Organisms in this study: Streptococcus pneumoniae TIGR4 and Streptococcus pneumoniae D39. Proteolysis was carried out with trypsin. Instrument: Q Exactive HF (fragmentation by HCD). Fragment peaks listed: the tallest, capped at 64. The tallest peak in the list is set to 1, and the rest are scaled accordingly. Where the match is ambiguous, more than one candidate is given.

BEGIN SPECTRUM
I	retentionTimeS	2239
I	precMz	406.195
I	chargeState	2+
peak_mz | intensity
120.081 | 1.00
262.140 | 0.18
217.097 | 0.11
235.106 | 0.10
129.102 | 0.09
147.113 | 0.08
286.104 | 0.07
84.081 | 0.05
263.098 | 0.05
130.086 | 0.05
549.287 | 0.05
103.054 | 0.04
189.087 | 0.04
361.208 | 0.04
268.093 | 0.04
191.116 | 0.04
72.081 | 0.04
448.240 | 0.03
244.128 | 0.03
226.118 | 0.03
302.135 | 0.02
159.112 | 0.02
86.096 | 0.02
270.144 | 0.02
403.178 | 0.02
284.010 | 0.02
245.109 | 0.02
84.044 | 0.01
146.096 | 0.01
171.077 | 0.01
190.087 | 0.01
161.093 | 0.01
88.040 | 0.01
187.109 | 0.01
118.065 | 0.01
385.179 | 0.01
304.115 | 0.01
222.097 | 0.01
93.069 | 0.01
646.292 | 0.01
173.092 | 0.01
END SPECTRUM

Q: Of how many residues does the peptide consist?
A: Residue count: 7.

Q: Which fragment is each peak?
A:
72.081,imm. V
84.081,imm. K-NH3
88.040,imm. D
120.081,imm. F
129.102,y1-H2O+
130.086,y1-NH3+
147.113,y1+
159.112,internal-SV-CO
161.093,internal-TS-CO
171.077,internal-TS-H2O
187.109,internal-SV
189.087,internal-TS
235.106,a2+
244.128,y2-H2O+
262.140,y2+
286.104,internal-DTS-H2O
302.135,internal-SVD
304.115,internal-DTS
361.208,y3+
448.240,y4+
549.287,y5+

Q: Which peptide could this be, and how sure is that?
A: FDTSVDK, probability 99%

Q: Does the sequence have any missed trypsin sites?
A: No.

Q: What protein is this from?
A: Tyrosine-protein kinase CpsD (cps2D, Q9ZII6, Streptococcus pneumoniae), residues 208 to 214.